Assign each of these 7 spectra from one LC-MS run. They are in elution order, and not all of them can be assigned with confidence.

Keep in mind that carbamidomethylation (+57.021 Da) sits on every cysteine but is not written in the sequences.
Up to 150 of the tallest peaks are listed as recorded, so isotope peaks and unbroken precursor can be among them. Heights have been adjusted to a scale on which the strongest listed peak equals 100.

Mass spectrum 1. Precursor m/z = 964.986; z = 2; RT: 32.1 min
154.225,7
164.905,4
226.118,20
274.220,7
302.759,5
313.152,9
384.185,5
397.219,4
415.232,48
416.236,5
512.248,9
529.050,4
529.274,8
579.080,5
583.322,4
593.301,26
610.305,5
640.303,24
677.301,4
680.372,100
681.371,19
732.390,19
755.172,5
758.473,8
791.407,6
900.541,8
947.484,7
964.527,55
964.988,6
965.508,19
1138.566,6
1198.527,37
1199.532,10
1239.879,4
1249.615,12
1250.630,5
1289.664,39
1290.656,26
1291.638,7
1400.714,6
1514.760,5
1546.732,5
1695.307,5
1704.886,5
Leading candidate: PQSAQQPQQQQPPAPGNK (prob. 90%)
Molecular formula: C81H129N27O28
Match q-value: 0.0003
Protein's organism: Drosophila melanogaster
Neutral mass: 1927.957 Da
Ion assignments: b2 226.118, b3 313.152, b4 384.185, y4-H2O 397.219, y4 415.232, y4 M+1 416.236, b5 512.248, y6 583.322, b6 640.303, y7 680.372, y7 M+1 681.371, y8-NH3 791.407, parent++ 964.988, b11 1249.615, y12 1289.664, y13-NH3 1400.714, b14 1514.760

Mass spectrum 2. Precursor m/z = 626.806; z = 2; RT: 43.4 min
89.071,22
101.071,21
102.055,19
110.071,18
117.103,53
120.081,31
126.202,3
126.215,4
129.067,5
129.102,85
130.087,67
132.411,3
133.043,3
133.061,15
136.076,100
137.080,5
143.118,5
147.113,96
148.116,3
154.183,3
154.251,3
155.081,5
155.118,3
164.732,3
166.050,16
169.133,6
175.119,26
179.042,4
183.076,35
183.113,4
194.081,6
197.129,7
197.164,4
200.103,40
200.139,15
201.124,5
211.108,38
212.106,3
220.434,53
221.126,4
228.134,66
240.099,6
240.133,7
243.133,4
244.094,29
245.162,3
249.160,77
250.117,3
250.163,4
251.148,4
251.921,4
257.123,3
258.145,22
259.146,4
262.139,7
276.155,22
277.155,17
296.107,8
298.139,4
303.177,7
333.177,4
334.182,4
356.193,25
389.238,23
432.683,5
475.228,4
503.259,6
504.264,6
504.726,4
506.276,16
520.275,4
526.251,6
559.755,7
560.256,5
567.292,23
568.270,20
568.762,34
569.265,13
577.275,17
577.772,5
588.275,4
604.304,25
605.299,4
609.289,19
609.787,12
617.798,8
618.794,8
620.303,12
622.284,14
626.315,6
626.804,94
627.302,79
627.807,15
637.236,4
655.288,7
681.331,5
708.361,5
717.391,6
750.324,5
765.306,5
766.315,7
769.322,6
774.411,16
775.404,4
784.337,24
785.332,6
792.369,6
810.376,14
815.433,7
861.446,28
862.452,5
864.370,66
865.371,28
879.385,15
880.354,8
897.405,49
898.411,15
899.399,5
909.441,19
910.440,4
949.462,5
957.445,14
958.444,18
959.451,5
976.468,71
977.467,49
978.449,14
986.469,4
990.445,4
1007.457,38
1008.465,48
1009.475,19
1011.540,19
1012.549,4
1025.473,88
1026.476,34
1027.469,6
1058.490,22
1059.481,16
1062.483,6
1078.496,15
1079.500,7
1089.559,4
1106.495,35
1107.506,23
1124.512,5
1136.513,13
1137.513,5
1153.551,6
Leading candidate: VQQIEEDLEK and a sodium ion in place of a proton (+21.982 Da), position not fixed by the fragments (prob. 90%)
Protein's organism: Drosophila melanogaster
Neutral mass: 1251.597 Da
Ion assignments: Imm-Q 101.071, Imm-E 102.055, y1-H2O 129.102, y1-NH3 130.087, y1 147.113, y1 M+1 148.116, a2 200.139, b2-NH3 211.108, b2 228.134, internal IE 243.133, internal QQ 257.123, y2-H2O 258.145, y2-H2O M+1 259.146, y2 276.155, b3 356.193, y3 389.238, y4 504.264, y8-NH3++ 504.726, y9-H2O++ 568.270, y9-NH3++ 568.762, y9-NH3++ M+1 569.265, y9++ 577.275, y9++ M+1 577.772, parent-H2O++ 617.798, parent++ 626.804, parent++ M+1 627.302, parent++ M+2 627.807, y5 655.288, y6-H2O 766.315, y6 784.337, b7 864.370, b7 M+1 865.371, y7 897.405, y7 M+1 898.411, y8-H2O 1007.457, y8-H2O M+1 1008.465, y8-H2O M+2 1009.475, y8 1025.473, y8 M+1 1026.476, a9 1078.496, a9 M+1 1079.500, b9 1106.495, b9 M+1 1107.506, y9-NH3 1136.513, y9-NH3 M+1 1137.513

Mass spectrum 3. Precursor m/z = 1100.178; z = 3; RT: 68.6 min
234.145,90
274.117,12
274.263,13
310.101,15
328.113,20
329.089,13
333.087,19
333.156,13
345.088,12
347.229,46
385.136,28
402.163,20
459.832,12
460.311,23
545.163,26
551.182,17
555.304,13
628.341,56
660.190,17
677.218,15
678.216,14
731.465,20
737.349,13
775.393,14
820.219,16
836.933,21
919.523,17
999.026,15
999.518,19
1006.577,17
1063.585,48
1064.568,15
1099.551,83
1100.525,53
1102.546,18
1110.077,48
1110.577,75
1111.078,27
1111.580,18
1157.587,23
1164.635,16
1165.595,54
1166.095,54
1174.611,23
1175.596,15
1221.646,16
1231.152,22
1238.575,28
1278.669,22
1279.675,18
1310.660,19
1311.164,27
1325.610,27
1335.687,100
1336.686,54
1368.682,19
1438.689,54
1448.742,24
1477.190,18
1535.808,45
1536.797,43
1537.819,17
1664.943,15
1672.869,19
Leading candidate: ESEGCDCLQGFQLTHSLGGGTGSGMGTLLISK picked at isotope +1 (prob. 40%) or ESEGCDCLQ[Deamidated]GFQLTHSLGGGTGSGMGTLLISK (prob. 35%) or ESEGCDCLQGFQ[Deamidated]LTHSLGGGTGSGMGTLLISK (prob. 15%)
Protein's organism: Drosophila melanogaster
Neutral mass: 3297.512 Da (M+1 peak)
Ion assignments, assuming the first: y2 234.145, b3-H2O 328.113, internal GCD 333.087, internal QGF 333.156, y3 347.229, b4-H2O 385.136, y4 460.311, b5-H2O 545.163, b6-H2O 660.190, y7 731.465, b7-H2O 820.219, y18++ 836.933, y9 919.523, y21-H2O++ 999.026, y11 1063.585, y23++ 1110.077, y23++ M+1 1110.577, y23++ M+2 1111.078, y23++ M+3 1111.580, y12 1164.635, y24-NH3++ 1165.595, y24-NH3++ M+1 1166.095, y13 1221.646, y14 1278.669, y14 M+1 1279.675, y26++ 1310.660, y26++ M+1 1311.164, y15 1335.687, y15 M+1 1336.686, y17 1535.808, y18 1672.869

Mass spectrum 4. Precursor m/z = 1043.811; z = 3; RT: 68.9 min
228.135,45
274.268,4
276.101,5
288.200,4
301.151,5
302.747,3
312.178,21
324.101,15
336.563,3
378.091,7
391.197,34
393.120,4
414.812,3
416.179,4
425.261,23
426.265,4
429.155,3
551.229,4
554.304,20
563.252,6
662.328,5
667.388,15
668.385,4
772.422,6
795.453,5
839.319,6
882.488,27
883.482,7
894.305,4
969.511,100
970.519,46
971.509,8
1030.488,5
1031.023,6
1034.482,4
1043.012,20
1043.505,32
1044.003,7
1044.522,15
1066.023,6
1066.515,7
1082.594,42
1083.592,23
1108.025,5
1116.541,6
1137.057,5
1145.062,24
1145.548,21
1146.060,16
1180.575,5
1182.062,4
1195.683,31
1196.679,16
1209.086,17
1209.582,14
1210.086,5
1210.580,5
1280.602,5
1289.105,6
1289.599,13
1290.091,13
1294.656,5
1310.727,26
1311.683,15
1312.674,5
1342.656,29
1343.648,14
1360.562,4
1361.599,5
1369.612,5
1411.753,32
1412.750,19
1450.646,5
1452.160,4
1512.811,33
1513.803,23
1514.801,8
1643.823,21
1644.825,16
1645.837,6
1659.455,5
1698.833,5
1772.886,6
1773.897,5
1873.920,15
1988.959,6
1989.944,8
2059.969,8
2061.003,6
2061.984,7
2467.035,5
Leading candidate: NIYCCGAGTAADTEMTTDLISSQLELHR picked at isotope +2 (prob. 99%)
Molecular formula: C128H207N37O48S3
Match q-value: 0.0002
Protein's organism: Drosophila melanogaster
Neutral mass: 3128.411 Da (M+2 peak)
Ion assignments: b2 228.135, internal AGTA 301.151, y2 312.178, internal YC 324.101, internal CCG 378.091, b3 391.197, y3 425.261, y3 M+1 426.265, b4 551.229, y4 554.304, y5 667.388, y6 795.453, b7 839.319, y7 882.488, y8 969.511, y8 M+1 970.519, y18++ 1030.488, y19++ 1066.023, y19++ M+1 1066.515, y9 1082.594, y9 M+1 1083.592, y20-NH3++ 1108.025, y20++ 1116.541, y21++ 1145.062, y22++ 1180.575, y10 1195.683, y10 M+1 1196.679, y23++ 1209.086, y23++ M+1 1209.582, y23++ M+2 1210.086, y23++ M+3 1210.580, y24-NH3++ 1280.602, y24++ 1289.105, y24++ M+1 1289.599, y24++ M+2 1290.091, y12 1411.753, y12 M+1 1412.750, y26++ 1450.646, y13 1512.811, y13 M+1 1513.803, y13 M+2 1514.801, y14 1643.823, y14 M+1 1644.825, y14 M+2 1645.837, y15 1772.886, y15 M+1 1773.897, y16 1873.920, y17 1988.959, y18 2059.969

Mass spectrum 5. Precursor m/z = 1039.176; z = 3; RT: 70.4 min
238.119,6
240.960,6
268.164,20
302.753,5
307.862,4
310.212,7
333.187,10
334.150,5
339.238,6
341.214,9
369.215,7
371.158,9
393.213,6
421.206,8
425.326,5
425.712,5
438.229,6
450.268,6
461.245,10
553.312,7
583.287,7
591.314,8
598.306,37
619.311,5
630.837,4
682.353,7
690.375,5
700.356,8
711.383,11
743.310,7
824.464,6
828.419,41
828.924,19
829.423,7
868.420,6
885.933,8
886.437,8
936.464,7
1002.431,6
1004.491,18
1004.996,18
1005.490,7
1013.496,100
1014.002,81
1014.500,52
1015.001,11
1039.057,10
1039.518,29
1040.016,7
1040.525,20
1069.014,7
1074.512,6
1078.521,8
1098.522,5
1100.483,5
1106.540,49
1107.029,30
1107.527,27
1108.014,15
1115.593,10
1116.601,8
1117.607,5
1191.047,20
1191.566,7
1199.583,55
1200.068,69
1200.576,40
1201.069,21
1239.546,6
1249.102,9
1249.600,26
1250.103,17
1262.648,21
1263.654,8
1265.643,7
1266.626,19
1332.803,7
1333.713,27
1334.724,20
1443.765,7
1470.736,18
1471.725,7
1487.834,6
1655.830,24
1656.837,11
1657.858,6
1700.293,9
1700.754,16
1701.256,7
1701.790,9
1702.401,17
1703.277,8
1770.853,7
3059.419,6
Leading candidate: YSTGPIVWGEPGTN[Deamidated]GQHAFYQLIHQGTR (prob. 99%)
Molecular formula: C141H203N39O42
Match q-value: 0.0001
Protein's organism: Drosophila melanogaster
Neutral mass: 3114.506 Da
Ion assignments: internal GPI 268.164, internal PIV 310.212, y3 333.187, internal TGPI 369.215, internal PGTN[Deamidated] 371.158, y4 461.245, internal PIVWG 553.312, a6 591.314, y5 598.306, b6 619.311, internal PIVWGE 682.353, b7-H2O 700.356, y6 711.383, y7 824.464, y14++ 828.419, y14++ M+1 828.924, y14++ M+2 829.423, y15++ 885.933, y15++ M+1 886.437, y16++ 936.464, y18-H2O++ 1004.491, y18-H2O++ M+1 1004.996, y18-H2O++ M+2 1005.490, y18++ 1013.496, y18++ M+1 1014.002, y18++ M+2 1014.500, y18++ M+3 1015.001, y19-H2O++ 1069.014, y20++ 1106.540, y9 1115.593, y9 M+1 1116.601, y9 M+2 1117.607, y21-NH3++ 1191.047, y21++ 1199.583, y22++ 1249.102, y22++ M+1 1249.600, y22++ M+2 1250.103, y10 1262.648, y10 M+1 1263.654, y11 1333.713, y11 M+1 1334.724, y12 1470.736, y14 1655.830, y14 M+1 1656.837, y15 1770.853

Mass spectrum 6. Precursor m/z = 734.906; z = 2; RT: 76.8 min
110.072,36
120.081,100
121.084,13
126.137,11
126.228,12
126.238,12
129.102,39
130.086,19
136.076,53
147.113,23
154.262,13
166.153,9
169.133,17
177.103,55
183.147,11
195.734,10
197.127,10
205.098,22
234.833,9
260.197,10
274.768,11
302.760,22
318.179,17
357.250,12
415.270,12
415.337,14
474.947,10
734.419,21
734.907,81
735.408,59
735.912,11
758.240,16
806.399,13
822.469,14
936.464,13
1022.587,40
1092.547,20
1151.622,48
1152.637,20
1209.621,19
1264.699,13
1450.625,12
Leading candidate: GFLETVELQIGLK with a sodium ion in place of a proton (+21.982 Da); the site is not settled (prob. 90%)
Protein's organism: Drosophila melanogaster
Neutral mass: 1467.797 Da
Ion assignments: Imm-F 120.081, Imm-F M+1 121.084, y1-H2O 129.102, y1-NH3 130.086, y1 147.113, a2 177.103, b2 205.098, y2 260.197, b3 318.179, parent++ 734.907, parent++ M+1 735.408, parent++ M+2 735.912, y7 822.469, y9 1022.587, y10 1151.622, b11 1209.621, y11 1264.699

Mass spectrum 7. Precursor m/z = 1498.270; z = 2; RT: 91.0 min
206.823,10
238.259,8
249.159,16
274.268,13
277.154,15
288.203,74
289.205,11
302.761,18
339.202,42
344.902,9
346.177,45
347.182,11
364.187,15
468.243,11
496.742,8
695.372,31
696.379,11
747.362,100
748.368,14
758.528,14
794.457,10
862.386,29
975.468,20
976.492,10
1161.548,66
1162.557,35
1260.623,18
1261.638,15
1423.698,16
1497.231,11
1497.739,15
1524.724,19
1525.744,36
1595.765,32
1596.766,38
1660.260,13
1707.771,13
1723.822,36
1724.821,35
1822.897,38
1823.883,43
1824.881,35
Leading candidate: YLSLPLQENIVQATYVWIDGTGEDLR picked at isotope +2 (prob. 95%)
Molecular formula: C136H209N33O43
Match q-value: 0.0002
Neutral mass: 2994.525 Da (M+2 peak)
Ion assignments: a2 249.159, b2 277.154, y2 288.203, y2 M+1 289.205, internal PLQ 339.202, b3-H2O 346.177, b3-H2O M+1 347.182, b3 364.187, internal PLQE 468.243, internal PLQENI 695.372, internal PLQENI M+1 696.379, y7 747.362, y7 M+1 748.368, y8 862.386, y9 975.468, y10 1161.548, y10 M+1 1162.557, y11 1260.623, y12 1423.698, y13 1524.724, y14 1595.765, y14 M+1 1596.766, y15 1723.822, y15 M+1 1724.821, y16 1822.897

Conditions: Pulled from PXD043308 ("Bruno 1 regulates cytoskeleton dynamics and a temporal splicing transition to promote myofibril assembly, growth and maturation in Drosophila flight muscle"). Species of origin: Drosophila melanogaster. The study examines how the CELF family RNA-binding protein Bruno 1 (Bru1) controls myofibril assembly, growth and maturation and a developmental splicing transition in Drosophila indirect flight muscle. Whole-proteome label-free mass spectrometry compared control (w1118) and bru1 mutant (bru1M2) flight muscle at 72 h after puparium formation and in 1-day adults, with 4 biological replicates per genotype, alongside mRNA-Seq. enzyme=trypsin. How were the spectra acquired? On Q Exactive HF, using HCD.